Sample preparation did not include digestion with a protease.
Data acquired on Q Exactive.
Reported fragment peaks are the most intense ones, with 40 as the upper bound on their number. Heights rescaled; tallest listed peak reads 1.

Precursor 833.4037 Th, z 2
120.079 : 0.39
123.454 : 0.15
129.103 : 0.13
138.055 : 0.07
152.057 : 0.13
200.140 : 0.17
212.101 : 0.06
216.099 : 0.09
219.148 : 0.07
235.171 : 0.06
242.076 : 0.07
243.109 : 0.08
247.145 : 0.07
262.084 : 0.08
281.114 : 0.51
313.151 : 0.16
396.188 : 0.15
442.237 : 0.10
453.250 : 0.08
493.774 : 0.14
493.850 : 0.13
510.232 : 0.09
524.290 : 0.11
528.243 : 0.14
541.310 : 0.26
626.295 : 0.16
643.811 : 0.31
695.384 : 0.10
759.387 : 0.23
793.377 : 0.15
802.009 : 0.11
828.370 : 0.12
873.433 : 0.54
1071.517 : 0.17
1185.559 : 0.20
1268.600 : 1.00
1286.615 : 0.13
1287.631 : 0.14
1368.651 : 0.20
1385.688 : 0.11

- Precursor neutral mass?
  Result 1664.793 Da; calc: (m/z − 1.00728) × 2.

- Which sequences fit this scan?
  AKNQVAM(ox)NPTNTVFD
Reliability: 99%

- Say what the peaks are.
  281.114 is y2+; 793.377 is y7+; 200.140 is b2+; 442.237 is b4+; 541.310 is b5+; 759.387 is b7+; 873.433 is b8+; 1071.517 is b10+; 1185.559 is b11+; 1286.615 is b12+; 643.811 is b12++; 1385.688 is b13+; 524.290 is b5-NH3+; 695.384 is b7-CH4SO+; 1268.600 is b12-H2O+; 1368.651 is b13-NH3+; 212.101 is int. NP; 216.099 is int. TN; 219.148 is int. VF-CO; 243.109 is int. NQ; 247.145 is int. VF; 262.084 is int. M(ox)N; 313.151 is int. NPT; 120.079 is Imm-F